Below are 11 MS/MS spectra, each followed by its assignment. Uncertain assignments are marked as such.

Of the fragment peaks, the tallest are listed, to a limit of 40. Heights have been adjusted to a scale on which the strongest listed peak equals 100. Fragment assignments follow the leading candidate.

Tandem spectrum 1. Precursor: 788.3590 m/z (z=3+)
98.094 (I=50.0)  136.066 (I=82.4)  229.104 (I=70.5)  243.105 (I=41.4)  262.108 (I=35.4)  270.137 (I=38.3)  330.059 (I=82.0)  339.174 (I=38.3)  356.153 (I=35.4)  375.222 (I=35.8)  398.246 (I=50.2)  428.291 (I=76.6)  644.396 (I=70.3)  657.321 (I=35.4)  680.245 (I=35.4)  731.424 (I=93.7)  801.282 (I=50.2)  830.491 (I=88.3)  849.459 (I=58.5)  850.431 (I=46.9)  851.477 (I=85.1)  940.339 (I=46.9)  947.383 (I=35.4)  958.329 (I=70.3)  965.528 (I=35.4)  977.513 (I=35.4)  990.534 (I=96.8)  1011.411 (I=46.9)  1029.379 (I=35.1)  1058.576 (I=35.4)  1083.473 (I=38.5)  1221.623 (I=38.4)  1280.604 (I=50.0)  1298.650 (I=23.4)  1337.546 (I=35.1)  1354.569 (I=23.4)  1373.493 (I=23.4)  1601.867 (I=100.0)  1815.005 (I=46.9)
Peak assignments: 731.424 is y7+ | 830.491 is y8+ | 680.245 is b6+ | 958.329 is b8+ | 1029.379 is b9+ | 940.339 is b8-H2O+
Putative peptide: TDFNSDDYAIAC(cam)C(cam)VSPMVIGK, fairly high

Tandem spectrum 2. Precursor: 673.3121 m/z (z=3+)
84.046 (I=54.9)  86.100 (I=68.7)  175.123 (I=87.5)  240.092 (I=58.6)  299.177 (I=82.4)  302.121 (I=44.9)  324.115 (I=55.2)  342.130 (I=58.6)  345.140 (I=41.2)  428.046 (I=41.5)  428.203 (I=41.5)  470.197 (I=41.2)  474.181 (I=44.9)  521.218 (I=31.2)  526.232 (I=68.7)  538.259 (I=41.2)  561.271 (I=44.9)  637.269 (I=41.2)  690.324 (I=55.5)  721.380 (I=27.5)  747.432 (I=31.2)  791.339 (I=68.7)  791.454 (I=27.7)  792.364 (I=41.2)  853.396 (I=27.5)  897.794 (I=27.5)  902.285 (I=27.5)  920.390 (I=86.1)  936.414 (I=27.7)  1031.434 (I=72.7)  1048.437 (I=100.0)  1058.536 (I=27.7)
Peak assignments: 561.271 is y4+ | 791.339 is y6+ | 920.390 is y7+ | 1048.437 is y8+ | 299.177 is b3+ | 1031.434 is y8-NH3+ | 853.396 is b8-H2O+ | 345.140 is int EQS | 474.181 is int EEQS
Putative peptide: ALNVEEQSVQETEQEER, fairly high

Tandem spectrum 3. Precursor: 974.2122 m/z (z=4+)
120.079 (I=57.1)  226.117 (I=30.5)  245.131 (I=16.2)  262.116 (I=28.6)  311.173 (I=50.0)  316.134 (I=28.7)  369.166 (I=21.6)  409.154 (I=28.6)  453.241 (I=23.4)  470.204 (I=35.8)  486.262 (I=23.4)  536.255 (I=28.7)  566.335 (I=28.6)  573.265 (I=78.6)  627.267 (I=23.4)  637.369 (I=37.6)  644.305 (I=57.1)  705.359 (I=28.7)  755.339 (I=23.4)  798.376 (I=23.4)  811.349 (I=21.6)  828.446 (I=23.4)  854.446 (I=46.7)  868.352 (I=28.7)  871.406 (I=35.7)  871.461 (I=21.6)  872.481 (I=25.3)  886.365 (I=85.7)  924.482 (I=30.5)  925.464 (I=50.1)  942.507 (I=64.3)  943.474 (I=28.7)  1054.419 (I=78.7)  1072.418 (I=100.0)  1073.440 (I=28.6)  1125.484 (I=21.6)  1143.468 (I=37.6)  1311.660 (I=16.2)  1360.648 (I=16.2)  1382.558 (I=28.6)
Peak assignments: 470.204 is y4+ | 886.365 is y8+ | 1072.418 is y10+ | 1143.468 is y11+ | 871.461 is b8+ | 942.507 is b9+ | 868.352 is y8-H2O+ | 1054.419 is y10-H2O+ | 627.267 is y12-H2O++ | 1382.558 is y13-NH3+ | 854.446 is b8-NH3+ | 924.482 is b9-H2O+ | 925.464 is b9-NH3+ | 245.131 is int FP | 311.173 is int PVN | 409.154 is int MNY | 566.335 is int PQLNL | 637.369 is int PQLNLA | 644.305 is int PVNFDA | 120.079 is imm. F
Putative peptide: GTFPQLNLAPVNFDALFMNYLQQQAGEGTEEHQDA, low

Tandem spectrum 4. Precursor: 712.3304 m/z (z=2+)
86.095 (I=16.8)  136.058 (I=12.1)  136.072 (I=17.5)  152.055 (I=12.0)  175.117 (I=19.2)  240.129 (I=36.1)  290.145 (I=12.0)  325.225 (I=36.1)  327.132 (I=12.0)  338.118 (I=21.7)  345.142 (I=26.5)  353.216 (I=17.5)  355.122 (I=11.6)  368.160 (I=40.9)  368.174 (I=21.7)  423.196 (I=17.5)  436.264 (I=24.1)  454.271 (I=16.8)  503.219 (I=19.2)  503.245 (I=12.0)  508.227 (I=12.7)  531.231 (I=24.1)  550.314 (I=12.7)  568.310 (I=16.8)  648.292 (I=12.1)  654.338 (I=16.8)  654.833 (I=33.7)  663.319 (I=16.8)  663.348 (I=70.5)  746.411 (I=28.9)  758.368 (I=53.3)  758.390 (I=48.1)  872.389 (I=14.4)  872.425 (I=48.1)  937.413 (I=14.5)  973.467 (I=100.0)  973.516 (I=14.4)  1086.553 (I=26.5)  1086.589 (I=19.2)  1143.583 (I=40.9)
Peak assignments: 175.117 is y1+ | 290.145 is y2+ | 758.368 is y6+ | 872.425 is y7+ | 973.467 is y8+ | 1086.553 is y9+ | 1143.583 is y10+ | 338.118 is b3+ | 353.216 is b4-H3PO4+ | 454.271 is b5-H3PO4+ | 568.310 is b6-H3PO4+ | 648.292 is b6-H2O+ | 663.348 is precursor-H3PO4++ | 86.095 is imm. L/I
Putative peptide: S(ph)LGITNPEEIDR, high

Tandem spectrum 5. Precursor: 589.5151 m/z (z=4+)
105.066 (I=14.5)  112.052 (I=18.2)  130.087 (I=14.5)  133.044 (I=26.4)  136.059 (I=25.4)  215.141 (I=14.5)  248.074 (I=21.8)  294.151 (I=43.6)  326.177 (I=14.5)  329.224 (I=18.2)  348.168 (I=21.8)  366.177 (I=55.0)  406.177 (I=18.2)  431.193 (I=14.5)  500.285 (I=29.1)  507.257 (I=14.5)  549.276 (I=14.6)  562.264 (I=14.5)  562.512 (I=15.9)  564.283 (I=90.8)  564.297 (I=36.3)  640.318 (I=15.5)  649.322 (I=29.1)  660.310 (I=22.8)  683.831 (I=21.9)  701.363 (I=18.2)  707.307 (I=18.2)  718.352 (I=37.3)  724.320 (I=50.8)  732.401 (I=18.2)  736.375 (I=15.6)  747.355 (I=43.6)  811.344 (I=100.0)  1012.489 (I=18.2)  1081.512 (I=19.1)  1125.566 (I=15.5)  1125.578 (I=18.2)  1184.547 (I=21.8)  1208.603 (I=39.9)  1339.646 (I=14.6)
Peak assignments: 294.151 is y2+ | 507.257 is y4+ | 564.283 is y5+ | 724.320 is y6+ | 811.344 is y7+ | 406.177 is y7++ | 747.355 is y19+++ | 366.177 is b3+ | 1012.489 is b8+ | 1125.566 is b9+ | 649.322 is b11++ | 130.087 is y1-NH3+ | 500.285 is y5-CH4SO+ | 348.168 is b3-H2O+ | 736.375 is b6-H2O+ | 1208.603 is b10-H2O+ | 640.318 is b11-H2O++ | 683.831 is b12-H2O++ | 215.141 is int IT | 133.044 is imm. C(cam)
Putative peptide: DIHPKYEEITASC(cam)SC(cam)GNVM(ox)K, high

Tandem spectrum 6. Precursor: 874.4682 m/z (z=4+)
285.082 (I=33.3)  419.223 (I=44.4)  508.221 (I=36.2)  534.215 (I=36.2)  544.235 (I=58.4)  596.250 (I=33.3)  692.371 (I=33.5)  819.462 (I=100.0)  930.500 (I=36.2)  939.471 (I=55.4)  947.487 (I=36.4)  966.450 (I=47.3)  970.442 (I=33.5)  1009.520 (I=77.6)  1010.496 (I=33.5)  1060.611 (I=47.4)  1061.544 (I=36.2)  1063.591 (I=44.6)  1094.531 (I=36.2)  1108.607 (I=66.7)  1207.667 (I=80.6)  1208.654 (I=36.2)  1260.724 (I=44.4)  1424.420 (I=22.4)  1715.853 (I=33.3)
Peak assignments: 419.223 is y5+ | 819.462 is y9+ | 1060.611 is y11+ | 1260.724 is y13+ | 1009.520 is b10+ | 1207.667 is b12+ | 930.500 is y10-NH3+
Putative peptide: GIMLDHATGIVVGETAVIENDVSILQSVTLGGTGK, low

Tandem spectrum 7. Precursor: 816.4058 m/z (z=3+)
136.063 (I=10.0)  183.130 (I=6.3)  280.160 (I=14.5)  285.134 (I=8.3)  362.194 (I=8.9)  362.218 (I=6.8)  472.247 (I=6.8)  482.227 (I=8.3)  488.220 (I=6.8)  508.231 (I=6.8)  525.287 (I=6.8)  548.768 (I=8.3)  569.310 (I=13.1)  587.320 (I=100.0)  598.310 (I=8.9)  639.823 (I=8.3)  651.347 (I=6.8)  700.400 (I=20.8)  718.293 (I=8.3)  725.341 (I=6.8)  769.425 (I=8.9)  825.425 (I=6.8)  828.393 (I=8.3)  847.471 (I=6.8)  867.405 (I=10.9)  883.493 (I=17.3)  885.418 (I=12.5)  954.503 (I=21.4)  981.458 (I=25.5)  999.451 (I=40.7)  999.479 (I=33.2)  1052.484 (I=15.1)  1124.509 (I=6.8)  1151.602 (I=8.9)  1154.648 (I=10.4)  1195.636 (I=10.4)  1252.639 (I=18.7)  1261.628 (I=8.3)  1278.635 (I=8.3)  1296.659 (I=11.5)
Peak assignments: 587.320 is y6+ | 700.400 is y7+ | 867.405 is y8+ | 981.458 is y9+ | 1052.484 is y10+ | 828.393 is b7+ | 885.418 is b8+ | 999.451 is b9+ | 548.768 is b10++ | 598.310 is b11++ | 1296.659 is b12+ | 472.247 is y5-H2O+ | 569.310 is y6-H2O+ | 769.425 is y8-H3PO4+ | 482.227 is y9-H2O++ | 954.503 is y10-H3PO4+ | 825.425 is y17-H3PO4++ | 1278.635 is b12-H2O+ | 639.823 is b12-H2O++ | 285.134 is int HF
Putative peptide: SQTVHFQGNPVTVANS(ph)IPQAGSK, fairly high

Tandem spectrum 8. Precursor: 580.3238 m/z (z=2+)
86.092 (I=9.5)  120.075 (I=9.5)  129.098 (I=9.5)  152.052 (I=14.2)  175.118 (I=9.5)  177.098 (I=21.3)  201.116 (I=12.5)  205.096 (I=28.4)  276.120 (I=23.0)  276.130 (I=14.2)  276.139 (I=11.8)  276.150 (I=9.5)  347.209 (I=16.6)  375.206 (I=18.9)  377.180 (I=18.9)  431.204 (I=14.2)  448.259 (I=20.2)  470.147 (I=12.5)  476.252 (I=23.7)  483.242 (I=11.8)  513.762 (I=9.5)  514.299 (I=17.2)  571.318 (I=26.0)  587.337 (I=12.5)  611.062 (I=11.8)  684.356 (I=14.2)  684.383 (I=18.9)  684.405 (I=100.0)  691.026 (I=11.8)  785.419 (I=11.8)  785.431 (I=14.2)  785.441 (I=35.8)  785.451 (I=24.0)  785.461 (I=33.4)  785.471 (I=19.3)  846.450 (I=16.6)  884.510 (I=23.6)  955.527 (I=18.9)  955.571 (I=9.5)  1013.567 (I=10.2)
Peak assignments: 587.337 is y5+ | 684.383 is y6+ | 785.441 is y7+ | 884.510 is y8+ | 955.527 is y9+ | 205.096 is b2+ | 276.130 is b3+ | 375.206 is b4+ | 476.252 is b5+ | 347.209 is a4+ | 571.318 is precursor-H2O++
Putative peptide: GFAVTPPELTK, high

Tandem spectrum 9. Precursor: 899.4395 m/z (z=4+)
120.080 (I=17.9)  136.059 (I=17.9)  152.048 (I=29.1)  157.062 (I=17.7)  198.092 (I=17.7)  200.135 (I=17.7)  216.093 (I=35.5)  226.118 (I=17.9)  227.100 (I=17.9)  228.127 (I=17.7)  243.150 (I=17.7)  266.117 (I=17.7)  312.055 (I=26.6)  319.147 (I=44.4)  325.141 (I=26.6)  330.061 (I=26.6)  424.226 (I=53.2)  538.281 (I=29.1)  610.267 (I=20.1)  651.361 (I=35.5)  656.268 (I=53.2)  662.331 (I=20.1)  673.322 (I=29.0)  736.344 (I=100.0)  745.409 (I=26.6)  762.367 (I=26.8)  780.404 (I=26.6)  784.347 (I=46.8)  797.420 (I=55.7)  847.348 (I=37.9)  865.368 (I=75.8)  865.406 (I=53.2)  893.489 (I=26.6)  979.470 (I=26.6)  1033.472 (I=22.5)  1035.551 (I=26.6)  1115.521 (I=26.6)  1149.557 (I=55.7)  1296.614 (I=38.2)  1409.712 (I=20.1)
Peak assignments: 736.344 is y7+ | 865.368 is y8+ | 1296.614 is y12+ | 797.420 is b7+ | 847.348 is y8-H2O+ | 424.226 is b4-NH3+ | 780.404 is b7-NH3+ | 893.489 is b8-NH3+ | 120.080 is imm. F
Putative peptide: QVNVNLELQQSSQNQVDSSSIFNGIEGAEMSNK, low

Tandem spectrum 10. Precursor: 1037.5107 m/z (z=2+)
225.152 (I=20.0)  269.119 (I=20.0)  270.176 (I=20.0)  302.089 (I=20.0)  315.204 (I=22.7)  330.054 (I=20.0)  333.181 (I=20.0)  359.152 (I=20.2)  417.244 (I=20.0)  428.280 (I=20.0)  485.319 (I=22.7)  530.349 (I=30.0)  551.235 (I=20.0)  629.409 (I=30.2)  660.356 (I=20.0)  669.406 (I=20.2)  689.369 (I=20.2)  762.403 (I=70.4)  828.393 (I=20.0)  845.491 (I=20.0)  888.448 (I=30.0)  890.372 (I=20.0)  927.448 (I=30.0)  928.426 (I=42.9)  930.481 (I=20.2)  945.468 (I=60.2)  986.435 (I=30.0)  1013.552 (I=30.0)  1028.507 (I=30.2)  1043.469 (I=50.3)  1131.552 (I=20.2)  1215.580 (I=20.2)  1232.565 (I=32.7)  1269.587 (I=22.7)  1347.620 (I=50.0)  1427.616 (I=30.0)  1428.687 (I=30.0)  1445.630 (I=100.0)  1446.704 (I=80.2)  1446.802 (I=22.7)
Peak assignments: 333.181 is y3+ | 762.403 is y7+ | 986.435 is y9+ | 417.244 is b4+ | 530.349 is b5+ | 629.409 is b6+ | 845.491 is b8+ | 888.448 is y9-H3PO4+ | 945.468 is y10-H3PO4+ | 1131.552 is y11-H3PO4+ | 1232.565 is y12-H3PO4+ | 1347.620 is y13-H3PO4+ | 1427.616 is y13-H2O+ | 1446.704 is y14-H3PO4+ | 1013.552 is b9-H2O+ | 1028.507 is precursor-H2O++
Putative peptide: GVLFLVDTWGGS(ph)PFNAASR, high

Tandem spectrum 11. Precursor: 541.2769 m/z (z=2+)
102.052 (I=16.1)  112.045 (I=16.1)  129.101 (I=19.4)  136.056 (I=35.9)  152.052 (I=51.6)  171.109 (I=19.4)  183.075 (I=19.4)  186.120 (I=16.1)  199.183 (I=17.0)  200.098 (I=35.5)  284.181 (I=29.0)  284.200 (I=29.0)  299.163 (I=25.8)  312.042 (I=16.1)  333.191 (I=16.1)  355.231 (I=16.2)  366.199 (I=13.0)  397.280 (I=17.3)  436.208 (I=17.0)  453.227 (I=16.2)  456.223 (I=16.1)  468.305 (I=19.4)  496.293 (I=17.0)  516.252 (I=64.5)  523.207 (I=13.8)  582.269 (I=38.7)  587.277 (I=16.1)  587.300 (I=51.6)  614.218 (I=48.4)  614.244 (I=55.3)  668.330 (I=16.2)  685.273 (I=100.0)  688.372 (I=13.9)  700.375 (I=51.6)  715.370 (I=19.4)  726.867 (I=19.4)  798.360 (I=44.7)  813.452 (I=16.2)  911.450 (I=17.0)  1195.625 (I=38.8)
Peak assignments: 333.191 is y3+ | 614.244 is y6+ | 685.273 is y7+ | 798.360 is y8+ | 911.450 is y9+ | 456.223 is y9++ | 284.200 is b3+ | 397.280 is b4+ | 516.252 is y6-H3PO4+ | 587.300 is y7-H3PO4+ | 700.375 is y8-H3PO4+ | 813.452 is y9-H3PO4+
Putative peptide: GIILAGGS(ph)GTR, fairly high

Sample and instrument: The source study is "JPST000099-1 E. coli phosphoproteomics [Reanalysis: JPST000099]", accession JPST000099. Species sampled: Escherichia coli. Proteins were proteolysed with trypsin. Instrument for these spectra: TripleTOF 5600.